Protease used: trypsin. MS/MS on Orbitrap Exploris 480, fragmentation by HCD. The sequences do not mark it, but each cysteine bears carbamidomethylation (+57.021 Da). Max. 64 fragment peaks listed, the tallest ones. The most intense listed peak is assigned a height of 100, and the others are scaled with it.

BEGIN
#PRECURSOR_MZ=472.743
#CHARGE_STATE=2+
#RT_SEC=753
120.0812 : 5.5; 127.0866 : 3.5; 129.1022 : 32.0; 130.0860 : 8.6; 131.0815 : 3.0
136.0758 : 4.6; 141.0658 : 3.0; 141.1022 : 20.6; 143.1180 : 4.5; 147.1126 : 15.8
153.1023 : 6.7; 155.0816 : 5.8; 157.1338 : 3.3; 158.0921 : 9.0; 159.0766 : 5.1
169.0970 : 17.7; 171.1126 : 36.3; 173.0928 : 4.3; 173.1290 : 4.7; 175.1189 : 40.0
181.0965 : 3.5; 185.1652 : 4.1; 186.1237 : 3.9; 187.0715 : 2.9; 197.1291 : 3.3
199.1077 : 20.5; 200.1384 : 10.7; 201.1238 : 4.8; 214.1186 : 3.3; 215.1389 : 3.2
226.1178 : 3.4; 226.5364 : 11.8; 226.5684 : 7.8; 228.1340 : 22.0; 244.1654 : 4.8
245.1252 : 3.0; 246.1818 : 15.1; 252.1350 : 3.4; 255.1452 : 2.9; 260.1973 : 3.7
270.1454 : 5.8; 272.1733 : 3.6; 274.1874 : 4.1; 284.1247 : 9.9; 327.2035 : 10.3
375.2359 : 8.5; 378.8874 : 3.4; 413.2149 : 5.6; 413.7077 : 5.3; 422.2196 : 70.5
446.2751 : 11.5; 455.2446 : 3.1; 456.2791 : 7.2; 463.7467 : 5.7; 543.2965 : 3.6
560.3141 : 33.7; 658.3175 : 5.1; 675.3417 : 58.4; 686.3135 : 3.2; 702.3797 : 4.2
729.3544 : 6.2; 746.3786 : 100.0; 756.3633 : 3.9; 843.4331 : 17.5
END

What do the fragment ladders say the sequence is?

Precursor neutral mass is 943.471 Da (m/z 472.743, charge state 2+).

Reading from the C-terminal end, the y series starts at water plus a proton (19.018):
y1 175.1189: +156.1011 = R
y2 274.1874: +99.0685 = V
y3 375.2359: +101.0485 = T
y4 446.2751: +71.0392 = A
y5 560.3141: +114.0390 = N
y6 675.3417: +115.0276 = D
y7 746.3786: +71.0369 = A
y8 843.4331: +97.0545 = P
Interval from the last y ion to the full peptide (MH+): 101.05 = T

Take a proton (1.007) as the start and read the b series from the N-terminus:
b2 199.1077: +198.1004 = a gap consistent with P + T
b3 270.1454: +71.0377 = A

Result: TPADNATVR, 943.472 Da (calculated).

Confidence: 99%
Peaks accounted for: 141.1022 [PA-CO internal]; 155.0816 [AT-H2O internal]; 158.0921 [y1-NH3+]; 159.0766 [AD-CO internal]; 169.0970 [PA internal]; 171.1126 [a2+]; 173.0928 [AT internal]; 173.1290 [TV-CO internal]; 175.1189 [y1+]; 181.0965 [b2-H2O+]; 187.0715 [AD internal]; 199.1077 [b2+]; 201.1238 [TV internal]; 252.1350 [b3-H2O+]; 270.1454 [b3+]; 274.1874 [y2+]; 284.1247 [PAD internal]; 375.2359 [y3+]; 413.2149 [y8-H2O++]; 413.7077 [y8-NH3++]; 422.2196 [y8++]; 446.2751 [y4+]; 560.3141 [y5+]; 658.3175 [y6-NH3+]; 675.3417 [y6+]; 729.3544 [y7-NH3+]; 746.3786 [y7+]; 843.4331 [y8+]